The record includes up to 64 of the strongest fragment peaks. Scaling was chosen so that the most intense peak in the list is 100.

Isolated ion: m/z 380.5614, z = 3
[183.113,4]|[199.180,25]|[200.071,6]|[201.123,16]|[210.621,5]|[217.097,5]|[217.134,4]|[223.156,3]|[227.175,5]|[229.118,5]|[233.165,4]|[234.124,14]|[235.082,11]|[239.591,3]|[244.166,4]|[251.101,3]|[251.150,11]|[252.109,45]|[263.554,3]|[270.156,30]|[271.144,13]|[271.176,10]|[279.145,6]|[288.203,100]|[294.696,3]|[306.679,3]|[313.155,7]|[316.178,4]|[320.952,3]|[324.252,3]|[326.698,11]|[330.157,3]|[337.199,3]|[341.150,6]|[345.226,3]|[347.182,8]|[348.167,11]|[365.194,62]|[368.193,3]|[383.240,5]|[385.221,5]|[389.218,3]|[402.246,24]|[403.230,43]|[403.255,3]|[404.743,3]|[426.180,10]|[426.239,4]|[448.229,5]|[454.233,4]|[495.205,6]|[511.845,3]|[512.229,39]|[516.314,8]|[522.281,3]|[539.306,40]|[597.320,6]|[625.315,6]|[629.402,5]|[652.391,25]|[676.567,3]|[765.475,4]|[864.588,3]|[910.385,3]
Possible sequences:
* NFLIIHNLR (99%)
Theoretical neutral mass: 1138.6611 Da
Precursor error: +1.1 ppm
Matched intensity: 37%
Cleavages seen: 5 of 8
From protein: DNA polymerase III subunit gamma/tau (dnaZX, Q8KCT6)
Residues whose order the peaks leave open: N1-L3, L8-R9
Peak assignments: y2 288.203; y3 402.246; y4 539.306; y4^2 270.156; y5 652.391; y5^2 326.698; y6 765.475; y6^2 383.240; y2-17 271.176; y3-17 385.221; y4-17 522.281; a2 234.124
Likely co-fragmented peptide: NHLM(+15.99)LLDLR (3+), giving b2 252.109; b3 365.194; y3 403.230; b4 512.229; y4 516.314; b5 625.315; y5 629.402

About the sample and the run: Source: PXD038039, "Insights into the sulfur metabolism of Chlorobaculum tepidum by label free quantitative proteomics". The sample comes from Chlorobaculum tepidum TLS. Sample details: material: whole cell lysate; time: 40 hours post incubation. Enzyme: trypsin. The technique used to fragment the peptides was HCD.